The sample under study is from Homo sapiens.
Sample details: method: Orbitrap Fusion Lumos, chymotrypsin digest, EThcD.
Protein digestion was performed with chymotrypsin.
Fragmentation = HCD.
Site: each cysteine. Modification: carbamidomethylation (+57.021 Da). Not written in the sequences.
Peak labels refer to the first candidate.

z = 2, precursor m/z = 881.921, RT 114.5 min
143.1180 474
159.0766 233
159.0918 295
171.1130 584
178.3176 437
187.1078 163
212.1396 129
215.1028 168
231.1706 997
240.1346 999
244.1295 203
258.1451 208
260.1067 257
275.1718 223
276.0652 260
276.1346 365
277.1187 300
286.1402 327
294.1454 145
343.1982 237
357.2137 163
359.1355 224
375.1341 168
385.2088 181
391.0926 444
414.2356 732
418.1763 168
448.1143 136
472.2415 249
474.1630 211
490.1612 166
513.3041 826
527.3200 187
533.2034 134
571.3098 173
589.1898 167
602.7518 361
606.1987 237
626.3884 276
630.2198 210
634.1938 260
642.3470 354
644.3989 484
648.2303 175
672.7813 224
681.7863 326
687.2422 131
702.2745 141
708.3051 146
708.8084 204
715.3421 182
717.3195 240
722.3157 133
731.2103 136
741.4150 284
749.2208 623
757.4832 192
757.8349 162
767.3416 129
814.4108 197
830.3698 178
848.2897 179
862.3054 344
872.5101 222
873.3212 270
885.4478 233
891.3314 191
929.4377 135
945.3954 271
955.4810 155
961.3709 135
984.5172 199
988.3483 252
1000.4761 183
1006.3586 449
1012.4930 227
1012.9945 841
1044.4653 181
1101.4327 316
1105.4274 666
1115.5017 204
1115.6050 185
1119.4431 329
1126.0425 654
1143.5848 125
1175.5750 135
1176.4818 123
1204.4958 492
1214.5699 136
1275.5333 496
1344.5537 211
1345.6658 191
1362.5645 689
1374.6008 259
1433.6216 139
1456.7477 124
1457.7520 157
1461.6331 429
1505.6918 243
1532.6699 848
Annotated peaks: 231.17 = y2 +VL | 644.40 = y6 | 757.48 = y7 +I | 872.51 = y8 +D | 1115.61 = y10 +GW | 1345.67 = y12 +DD | 1505.69 = y13 +C | 159.08 = b2 +GT | 258.15 = b3 +V | 418.18 = b4 +C | 533.20 = b5 +D | 648.23 = b6 +D | 891.33 = b8 +GW | 1006.36 = b9 +D | 1119.44 = b10 +I | 1362.56 = b12 +KD | 681.79 = b12^2 | 1461.63 = b13 +V | 1532.67 = b14 +A | 626.39 = y6-H2O | 240.13 = b3-H2O | 630.22 = b6-H2O | 687.24 = b7-H2O | 873.32 = b8-H2O | 988.35 = b9-H2O | 1101.43 = b10-H2O | 1344.55 = b12-H2O | 672.78 = b12-H2O^2 | 722.32 = b13-H2O^2 | 757.83 = b14-H2O^2 | 286.14 = int. DVA | 343.20 = int. KDV | 357.21 = int. DIK | 359.14 = int. DGW | 375.13 = int. VCD | 385.21 = int. DVAV | 391.09 = int. CDD | 414.24 = int. KDVA | 448.11 = int. CDDG | 472.24 = int. DIKD | 474.16 = int. DDGW | 490.16 = int. VCDD | 159.09 = immonium W
Peptide: GTVCDDGWDIKDVAVL 0.99
Mods: only the fixed ones
Chemical formula: C76H119N19O27S
Monoisotopic mass: 1761.8244 Da
Matched intensity: 46%
Bond coverage: 11 of 15
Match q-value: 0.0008
Precursor neutral mass: 1761.827 Da